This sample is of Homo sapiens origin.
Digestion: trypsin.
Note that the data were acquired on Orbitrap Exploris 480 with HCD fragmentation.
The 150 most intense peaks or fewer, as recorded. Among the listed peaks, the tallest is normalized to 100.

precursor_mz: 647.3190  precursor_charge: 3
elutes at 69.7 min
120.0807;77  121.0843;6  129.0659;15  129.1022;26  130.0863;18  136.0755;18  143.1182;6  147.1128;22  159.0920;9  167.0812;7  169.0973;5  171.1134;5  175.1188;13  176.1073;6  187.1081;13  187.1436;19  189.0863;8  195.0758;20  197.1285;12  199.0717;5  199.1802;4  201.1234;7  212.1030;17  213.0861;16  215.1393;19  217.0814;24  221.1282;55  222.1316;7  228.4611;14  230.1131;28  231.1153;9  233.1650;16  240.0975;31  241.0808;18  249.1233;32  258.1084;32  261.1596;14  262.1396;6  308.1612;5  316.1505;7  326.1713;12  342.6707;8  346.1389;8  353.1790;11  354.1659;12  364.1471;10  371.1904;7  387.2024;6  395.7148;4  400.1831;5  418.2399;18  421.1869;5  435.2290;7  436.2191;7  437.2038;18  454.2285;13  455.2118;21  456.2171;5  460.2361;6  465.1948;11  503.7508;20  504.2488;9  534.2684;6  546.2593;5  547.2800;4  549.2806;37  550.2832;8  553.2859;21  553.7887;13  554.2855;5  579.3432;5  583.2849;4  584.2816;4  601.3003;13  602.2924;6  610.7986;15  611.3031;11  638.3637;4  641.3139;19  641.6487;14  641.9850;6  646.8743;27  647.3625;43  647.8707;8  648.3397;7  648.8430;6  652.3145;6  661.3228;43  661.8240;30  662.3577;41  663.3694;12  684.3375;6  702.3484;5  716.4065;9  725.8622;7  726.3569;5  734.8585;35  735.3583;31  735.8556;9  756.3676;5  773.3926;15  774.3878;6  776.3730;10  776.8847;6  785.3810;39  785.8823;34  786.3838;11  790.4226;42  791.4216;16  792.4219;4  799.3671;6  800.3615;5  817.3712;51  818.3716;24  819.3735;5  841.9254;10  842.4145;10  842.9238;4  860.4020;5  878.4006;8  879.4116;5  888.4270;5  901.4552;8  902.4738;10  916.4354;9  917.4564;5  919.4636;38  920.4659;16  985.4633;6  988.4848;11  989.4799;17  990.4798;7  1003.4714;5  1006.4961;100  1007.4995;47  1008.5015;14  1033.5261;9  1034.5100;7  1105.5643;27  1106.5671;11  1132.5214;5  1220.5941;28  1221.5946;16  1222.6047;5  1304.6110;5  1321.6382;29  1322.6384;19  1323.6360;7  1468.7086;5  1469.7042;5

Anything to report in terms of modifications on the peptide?
No modifications to list.

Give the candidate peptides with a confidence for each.
QEITFTDVSEQLMRDK
Certainty: 99%

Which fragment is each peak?
120.0807	imm. F
121.0843	imm. F M+1
129.1022	y1-H2O
130.0863	y1-NH3
147.1128	y1
169.0973	VS-H2O internal
187.1081	VS internal
187.1436	IT-CO internal
189.0863	TD-CO internal
197.1285	IT-H2O internal
199.0717	TD-H2O internal
215.1393	IT internal
217.0814	TD internal
221.1282	TF-CO internal
222.1316	TF-CO internal M+1
230.1131	a2
231.1153	a2 M+1
240.0975	b2-H2O
241.0808	b2-NH3
249.1233	TF internal
258.1084	b2
262.1396	y2
316.1505	TDV internal
346.1389	FTD-H2O internal
353.1790	b3-H2O
354.1659	b3-NH3
364.1471	FTD internal
371.1904	b3
387.2024	y6-NH3 2+
395.7148	y6 2+
418.2399	y3
454.2285	b4-H2O
455.2118	b4-NH3
456.2171	b4-NH3 M+1
460.2361	y7 2+
465.1948	TFTD internal
503.7508	y8 2+
504.2488	y8 2+ M+1
549.2806	y4
550.2832	y4 M+1
553.2859	y9 2+
553.7887	y9 2+ M+1
554.2855	y9 2+ M+2
601.3003	b5-H2O
610.7986	y10 2+
611.3031	y10 2+ M+1
641.3139	p-H2O 3+
641.6487	p-H2O 3+ M+1
641.9850	p-H2O 3+ M+2
652.3145	y11-H2O 2+
661.3228	y11 2+
661.8240	y11 2+ M+1
662.3577	y5
702.3484	b6-H2O
734.8585	y12 2+
735.3583	y12 2+ M+1
735.8556	y12 2+ M+2
773.3926	y6-NH3
776.3730	y13-H2O 2+
785.3810	y13 2+
785.8823	y13 2+ M+1
786.3838	y13 2+ M+2
790.4226	y6
791.4216	y6 M+1
792.4219	y6 M+2
817.3712	b7-H2O
818.3716	b7-H2O M+1
819.3735	b7-H2O M+2
841.9254	y14 2+
901.4552	y7-H2O
916.4354	b8-H2O
919.4636	y7
920.4659	y7 M+1
988.4848	y8-H2O
1003.4714	b9-H2O
1006.4961	y8
1007.4995	y8 M+1
1008.5015	y8 M+2
1105.5643	y9
1106.5671	y9 M+1
1132.5214	b10-H2O
1220.5941	y10
1221.5946	y10 M+1
1222.6047	y10 M+2
1304.6110	y11-NH3
1321.6382	y11
1322.6384	y11 M+1
1323.6360	y11 M+2
1468.7086	y12
1469.7042	y12 M+1

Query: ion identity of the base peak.
It is y8 at m/z 1006.4961: the last 8 residues (SEQLMRDK), charge 1+.